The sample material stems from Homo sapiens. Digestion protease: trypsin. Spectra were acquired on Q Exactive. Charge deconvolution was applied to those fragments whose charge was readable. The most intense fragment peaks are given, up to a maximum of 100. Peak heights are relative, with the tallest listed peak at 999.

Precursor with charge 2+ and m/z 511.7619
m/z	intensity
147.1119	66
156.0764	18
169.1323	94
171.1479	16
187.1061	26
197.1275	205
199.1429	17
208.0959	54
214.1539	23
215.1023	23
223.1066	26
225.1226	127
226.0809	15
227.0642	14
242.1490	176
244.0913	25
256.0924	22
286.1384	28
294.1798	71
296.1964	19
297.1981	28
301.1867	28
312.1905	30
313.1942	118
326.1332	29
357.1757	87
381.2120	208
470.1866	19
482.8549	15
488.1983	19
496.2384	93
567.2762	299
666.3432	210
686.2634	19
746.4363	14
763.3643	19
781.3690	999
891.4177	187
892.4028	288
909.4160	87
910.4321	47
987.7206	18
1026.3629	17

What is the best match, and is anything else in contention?
LQDVADSFK
Confidence in the match: very strong, 99%

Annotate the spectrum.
[(147.1119, "y1+"), (294.1798, "y2+"), (381.2120, "y3+"), (496.2384, "y4+"), (567.2762, "y5+"), (666.3432, "y6+"), (781.3690, "y7+"), (242.1490, "b2+"), (357.1757, "b3+"), (763.3643, "y7-H2O+"), (891.4177, "y8-H2O+"), (892.4028, "y8-NH3+"), (225.1226, "b2-NH3+"), (214.1539, "a2+"), (187.1061, "int. DV-CO"), (215.1023, "int. DV"), (244.0913, "int. QD"), (286.1384, "int. DVA")]

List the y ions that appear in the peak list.
y1, y2, y3, y4, y5, y6 and y7.

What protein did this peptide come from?
RANBP2-like and GRIP domain-containing protein 1 (RGPD1, P0DJD0), residues 1434 to 1442; it is shared, with other genes numbering 6.